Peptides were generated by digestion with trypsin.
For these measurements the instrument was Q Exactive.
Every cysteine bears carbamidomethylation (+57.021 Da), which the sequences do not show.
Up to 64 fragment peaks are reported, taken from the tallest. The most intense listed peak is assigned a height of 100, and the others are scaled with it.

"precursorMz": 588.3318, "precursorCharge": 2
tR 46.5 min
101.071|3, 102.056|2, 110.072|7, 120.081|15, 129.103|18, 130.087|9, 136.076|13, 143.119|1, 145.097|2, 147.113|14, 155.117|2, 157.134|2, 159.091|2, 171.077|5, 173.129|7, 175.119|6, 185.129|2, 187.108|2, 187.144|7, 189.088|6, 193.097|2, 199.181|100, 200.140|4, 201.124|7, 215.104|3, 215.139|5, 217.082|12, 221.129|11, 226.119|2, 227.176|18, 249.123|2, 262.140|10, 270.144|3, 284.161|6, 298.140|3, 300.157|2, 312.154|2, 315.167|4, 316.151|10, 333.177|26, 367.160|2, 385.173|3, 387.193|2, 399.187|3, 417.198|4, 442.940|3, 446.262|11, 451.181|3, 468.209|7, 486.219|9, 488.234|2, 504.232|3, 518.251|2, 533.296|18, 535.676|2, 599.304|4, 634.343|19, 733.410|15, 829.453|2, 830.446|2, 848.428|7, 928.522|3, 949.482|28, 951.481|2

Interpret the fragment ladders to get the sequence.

Since the precursor at m/z 588.3318 has charge 2+, its neutral mass is 1174.649 Da.

The y series goes from the C-terminus, and its starting value is water plus a proton (19.018):
y1 147.113: +128.095 = K
y2 262.140: +115.027 = D
y3 333.177: +71.037 = A
y4 446.262: +113.085 = L/I
y5 533.296: +87.034 = S
y6 634.343: +101.047 = T
y7 733.410: +99.067 = V
y9 949.482: +216.072 = a gap (could be D + T, or E + S, in either order)
Step from the final y ion to the whole peptide (MH+): 226.17 = a mass that would fit L/I + L/I

The steps fix [226.17 Da][216.072 Da]VTSLADK, where a mass stands for residues that they leave open. Each L may be isoleucine.

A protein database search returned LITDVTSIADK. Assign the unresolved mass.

The gap of 226.17 is LI, calculated 226.168.
The gap of 216.072 is TD, calculated 216.075.
Its calculated mass is 1174.645 Da, and the precursor gives 1174.649.

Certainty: very high, 99%
Marked peaks: y1-H2O at 129.103, y1-NH3 at 130.087, y1 at 147.113, IA-CO internal at 157.134, TS-H2O internal at 171.077, VT-CO internal at 173.129, IA internal at 185.129, DV-CO internal at 187.108, IT-CO internal at 187.144, TS internal at 189.088, a2 at 199.181, VT internal at 201.124, DV internal at 215.104, IT internal at 215.139, TD internal at 217.082, b2 at 227.176, y2 at 262.140, IAD internal at 300.157, y3-H2O at 315.167, y3-NH3 at 316.151, y3 at 333.177, TDVT internal at 417.198, y4 at 446.262, y5 at 533.296, y6 at 634.343, y7 at 733.410, y9 at 949.482